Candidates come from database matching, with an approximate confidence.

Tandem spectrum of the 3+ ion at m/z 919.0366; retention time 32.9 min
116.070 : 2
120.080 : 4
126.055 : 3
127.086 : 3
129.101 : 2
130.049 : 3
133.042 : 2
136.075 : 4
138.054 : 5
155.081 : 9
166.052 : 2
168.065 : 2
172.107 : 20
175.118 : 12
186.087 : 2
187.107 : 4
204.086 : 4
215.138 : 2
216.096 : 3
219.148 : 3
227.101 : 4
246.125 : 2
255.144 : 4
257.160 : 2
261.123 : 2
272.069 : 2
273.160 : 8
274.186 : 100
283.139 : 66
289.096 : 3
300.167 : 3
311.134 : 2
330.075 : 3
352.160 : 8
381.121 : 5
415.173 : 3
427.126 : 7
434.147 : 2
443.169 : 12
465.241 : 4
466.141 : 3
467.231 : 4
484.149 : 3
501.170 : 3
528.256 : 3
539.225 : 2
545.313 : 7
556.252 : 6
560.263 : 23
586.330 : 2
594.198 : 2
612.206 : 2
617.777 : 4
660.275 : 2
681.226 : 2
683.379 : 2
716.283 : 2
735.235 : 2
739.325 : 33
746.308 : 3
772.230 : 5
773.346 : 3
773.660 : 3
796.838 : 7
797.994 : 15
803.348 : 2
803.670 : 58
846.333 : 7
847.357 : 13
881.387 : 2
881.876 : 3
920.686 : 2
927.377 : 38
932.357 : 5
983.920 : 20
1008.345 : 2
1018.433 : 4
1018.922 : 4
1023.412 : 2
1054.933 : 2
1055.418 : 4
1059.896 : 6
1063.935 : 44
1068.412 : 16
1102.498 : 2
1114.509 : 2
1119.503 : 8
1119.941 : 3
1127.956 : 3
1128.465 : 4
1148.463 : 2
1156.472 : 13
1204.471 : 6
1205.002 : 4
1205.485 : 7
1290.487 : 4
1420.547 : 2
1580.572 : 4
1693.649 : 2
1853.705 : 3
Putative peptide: C(+57.02)GEPGQC(+57.02)IC(+57.02)TDGWDGELC(+57.02)DRDVR
Certainty: 0.99
Chemical formula: C108H167N35O42S4
Calculated monoisotopic mass: 2754.0891 Da
Intensity explained: 68%
From protein: Protein delta homolog 1 (DLK1, P80370)
Position in protein: 68-90
Organism: Homo sapiens
Annotation: 175.118 y1+; 274.186 y2+; 545.313 y4+; 273.160 y4++; 467.231 y7++; 560.263 y9++; 617.777 y10++; 739.325 y12++; 796.838 y13++; 847.357 y14++; 927.377 y15++; 983.920 y16++; 1063.935 y17++; 1127.956 y18++; 1156.472 y19++; 1205.002 y20++; 803.670 y20+++; 501.170 b5+; 257.160 y2-NH3+; 803.348 y6-NH3+; 1102.498 y9-NH3+; 1054.933 y17-H2O++; 1055.418 y17-NH3++; 612.206 b6-NH3+; 772.230 b7-NH3+; 133.042 a1+; 127.086 int(PG-CO); 155.081 int(PG); 186.087 int(GQ); 227.101 int(EP); 283.139 int(PGQ); 289.096 int(QC(+57.02)); 443.169 int(PGQC(+57.02)); 556.252 int(PGQC(+57.02)I); 716.283 int(PGQC(+57.02)IC(+57.02)); 1128.465 y18++ iso1

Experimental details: Sample from Homo sapiens. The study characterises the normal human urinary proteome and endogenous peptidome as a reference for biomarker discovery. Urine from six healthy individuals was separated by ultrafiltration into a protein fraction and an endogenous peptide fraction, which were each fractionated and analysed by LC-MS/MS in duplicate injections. Experimental condition: material: urine; clinical group: healthy; extract: protein fraction (ultrafiltration retentate, digested); fraction: fraction 3-5; method: LC-MS/MS, Q Exactive. Fragmentation | HCD.